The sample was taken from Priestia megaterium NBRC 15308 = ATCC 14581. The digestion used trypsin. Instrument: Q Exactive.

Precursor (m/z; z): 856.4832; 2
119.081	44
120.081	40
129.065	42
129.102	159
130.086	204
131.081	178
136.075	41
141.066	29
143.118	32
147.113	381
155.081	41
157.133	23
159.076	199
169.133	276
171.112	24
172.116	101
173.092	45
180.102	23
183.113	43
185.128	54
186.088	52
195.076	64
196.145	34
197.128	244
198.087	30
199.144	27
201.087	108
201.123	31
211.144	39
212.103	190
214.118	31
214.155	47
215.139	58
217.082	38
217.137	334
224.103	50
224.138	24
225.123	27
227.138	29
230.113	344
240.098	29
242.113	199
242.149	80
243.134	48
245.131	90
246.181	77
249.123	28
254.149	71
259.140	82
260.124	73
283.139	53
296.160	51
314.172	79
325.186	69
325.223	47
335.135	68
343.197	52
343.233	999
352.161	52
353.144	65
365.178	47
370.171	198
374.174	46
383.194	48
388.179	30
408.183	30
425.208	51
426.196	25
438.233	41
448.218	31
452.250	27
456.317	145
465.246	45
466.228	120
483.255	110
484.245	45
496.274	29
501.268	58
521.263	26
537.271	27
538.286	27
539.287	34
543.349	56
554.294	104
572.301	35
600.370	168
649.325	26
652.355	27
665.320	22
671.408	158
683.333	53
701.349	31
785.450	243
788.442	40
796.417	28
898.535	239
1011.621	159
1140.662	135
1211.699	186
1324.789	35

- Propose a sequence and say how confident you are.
  SATQLAELLNAGSLPVK, probability 0.99

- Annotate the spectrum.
  y1: 147.113
y2: 246.181
y3: 343.233
y4: 456.317
y5: 543.349
y6: 600.370
y7: 671.408
y8: 785.450
y9: 898.535
y10: 1011.621
y11: 1140.662
y12: 1211.699
y13: 1324.789
b2: 159.076
b3: 260.124
b4: 388.179
b5: 501.268
b6: 572.301
b7: 701.349
y1-H2O: 129.102
y1-NH3: 130.086
y3-H2O: 325.223
b2-H2O: 141.066
b3-H2O: 242.113
b4-H2O: 370.171
b5-H2O: 483.255
b5-NH3: 484.245
b6-H2O: 554.294
b7-H2O: 683.333
b8-H2O: 796.417
a2: 131.081
int. AG: 129.065
int. AT-H2O: 155.081
int. LA-CO: 157.133
int. PV-CO: 169.133
int. AT: 173.092
int. SL-H2O: 183.113
int. LA: 185.128
int. NA: 186.088
int. PV: 197.128
int. AE: 201.087
int. SL: 201.123
int. LP: 211.144
int. TQ-H2O: 212.103
int. QL-CO: 214.155
int. EL-CO: 215.139
int. EL-H2O: 225.123
int. TQ: 230.113
int. QL: 242.149
int. EL: 243.134
int. LAE-H2O: 296.160
int. LAE: 314.172
int. TQL-H2O: 325.186
int. TQL: 343.197